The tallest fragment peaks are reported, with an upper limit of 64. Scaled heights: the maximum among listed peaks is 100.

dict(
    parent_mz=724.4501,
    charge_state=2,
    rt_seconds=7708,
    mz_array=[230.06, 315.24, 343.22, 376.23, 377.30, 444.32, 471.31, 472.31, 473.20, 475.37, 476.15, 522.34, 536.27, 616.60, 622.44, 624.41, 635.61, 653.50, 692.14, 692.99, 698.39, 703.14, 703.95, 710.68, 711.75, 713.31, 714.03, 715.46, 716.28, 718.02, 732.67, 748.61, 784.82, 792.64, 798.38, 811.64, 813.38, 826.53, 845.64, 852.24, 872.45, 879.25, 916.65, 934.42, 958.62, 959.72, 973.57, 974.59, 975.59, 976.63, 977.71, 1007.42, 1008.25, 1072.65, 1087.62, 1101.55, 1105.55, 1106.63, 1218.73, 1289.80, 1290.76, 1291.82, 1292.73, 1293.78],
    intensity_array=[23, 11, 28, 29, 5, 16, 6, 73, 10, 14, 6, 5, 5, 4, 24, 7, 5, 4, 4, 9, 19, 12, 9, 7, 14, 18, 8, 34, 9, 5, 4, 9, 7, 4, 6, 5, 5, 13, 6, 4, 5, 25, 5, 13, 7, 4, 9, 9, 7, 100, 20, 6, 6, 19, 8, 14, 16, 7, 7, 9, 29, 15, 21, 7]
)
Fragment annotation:
- 376.23: y1
- 475.37: y2
- 622.44: y3
- 792.64: y5
- 976.63: y7
- 1105.55: y8
- 343.22: b1
- 472.31: b2
- 713.31: b5
- 826.53: b6
- 973.57: b7
- 1072.65: b8
- 958.62: y7-H2O
- 1087.62: y8-H2O
- 315.24: a1
- 444.32: a2
- 715.46: p-H2O(2+)
- 377.30: y1 13C
- 473.20: b2 13C
- 959.72: y7-H2O 13C
- 977.71: y7 13C
- 1106.63: y8 13C
Peptide call: (tmt)-LEPSGIFVK(tmt) (99%)
Modifications: a TMT 6/10/11-plex tag on the N-terminus and a TMT 6/10/11-plex tag on K9; Matched intensity: 55%; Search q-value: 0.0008; Species: Homo sapiens

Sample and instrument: This sample is of Homo sapiens origin. The study used BioID2 proximity labeling in intact cells to find proteins that selectively interact with the GTP-bound (active) form of Gαi1. Biotinylated proteins from cells expressing BioID2-tagged Gαi1 constructs, including a constitutively active mutant, were compared by TMT 10-plex quantitative proteomics. All conditions are multiplexed in one pooled, fractionated sample. Proteins were proteolysed with trypsin. Tandem mass spectra were obtained on Orbitrap Fusion by means of CID fragmentation. MS2 resolution: low (0.5 m/z tolerance).